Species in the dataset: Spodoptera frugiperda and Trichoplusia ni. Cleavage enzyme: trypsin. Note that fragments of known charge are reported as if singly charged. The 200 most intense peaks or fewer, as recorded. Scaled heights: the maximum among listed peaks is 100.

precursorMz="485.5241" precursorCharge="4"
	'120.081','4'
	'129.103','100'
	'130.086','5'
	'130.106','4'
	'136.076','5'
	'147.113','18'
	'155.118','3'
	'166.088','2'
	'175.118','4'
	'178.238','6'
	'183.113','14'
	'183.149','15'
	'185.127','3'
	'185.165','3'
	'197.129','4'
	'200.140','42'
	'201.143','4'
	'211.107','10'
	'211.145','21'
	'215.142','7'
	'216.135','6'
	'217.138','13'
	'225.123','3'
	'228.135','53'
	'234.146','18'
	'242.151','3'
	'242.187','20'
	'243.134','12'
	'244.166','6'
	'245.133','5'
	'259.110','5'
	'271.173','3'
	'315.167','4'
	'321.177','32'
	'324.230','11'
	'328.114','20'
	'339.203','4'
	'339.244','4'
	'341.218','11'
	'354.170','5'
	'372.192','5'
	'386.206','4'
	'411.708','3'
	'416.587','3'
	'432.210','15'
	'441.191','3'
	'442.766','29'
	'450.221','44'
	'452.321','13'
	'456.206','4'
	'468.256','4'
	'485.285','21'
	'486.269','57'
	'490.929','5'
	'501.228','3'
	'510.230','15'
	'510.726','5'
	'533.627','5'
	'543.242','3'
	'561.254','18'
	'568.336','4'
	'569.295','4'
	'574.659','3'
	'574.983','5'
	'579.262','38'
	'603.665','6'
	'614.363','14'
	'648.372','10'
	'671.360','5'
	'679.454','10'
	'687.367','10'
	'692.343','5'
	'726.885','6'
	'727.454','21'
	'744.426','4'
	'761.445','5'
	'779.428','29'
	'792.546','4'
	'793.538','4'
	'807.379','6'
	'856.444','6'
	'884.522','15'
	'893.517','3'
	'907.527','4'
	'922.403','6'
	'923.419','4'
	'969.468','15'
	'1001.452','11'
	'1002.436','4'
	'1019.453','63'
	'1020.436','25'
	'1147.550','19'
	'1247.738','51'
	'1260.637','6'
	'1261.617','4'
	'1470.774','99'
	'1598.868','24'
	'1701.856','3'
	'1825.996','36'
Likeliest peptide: INIKPIIKPDDLEESSK
Probability correct: 99%
Monoisotopic mass: 1938.0674 Da
Error: -0.0 ppm
Bonds covered: 16 of 16
Source protein: Uncharacterized protein LOC113496067 (LOC113496067, A0A7E5VRR3)
Protein positions: 1371-1387
Organism: Trichoplusia ni
Precursor neutral mass: 1938.067 Da
Order not shown by the fragments: none
Peak assignments: y1-H2O (129.103), y1-NH3 (130.086), y1-H2O isotope (130.106), y1 (147.113), PI-CO internal (183.149), a2 (200.140), a2 isotope (201.143), b2-NH3 (211.107), PI internal (211.145), LE-CO internal (215.142), y2-H2O (216.135), LE-H2O internal (225.123), b2 (228.135), y2 (234.146), IK internal (242.187), LE internal (243.134), y3 (321.177), PII internal (324.230), PDD internal (328.114), b3 (341.218), b11+++ (416.587), y4-H2O (432.210), y4 (450.221), IKPI internal (452.321), y13+++ (490.929), y9-H2O++ (501.228), y9++ (510.230), y14+++ (533.627), y5-H2O (561.254), y5 (579.262), b6 (679.454), y12++ (687.367), y6 (692.343), y13-H2O++ (726.885), y7 (807.379), y8 (922.403), y9-H2O (1001.452), y9-NH3 (1002.436), y9 (1019.453), y10 (1147.550), b11 (1247.738), y11 (1260.637), y13 (1470.774), y14 (1598.868), y16 (1825.996)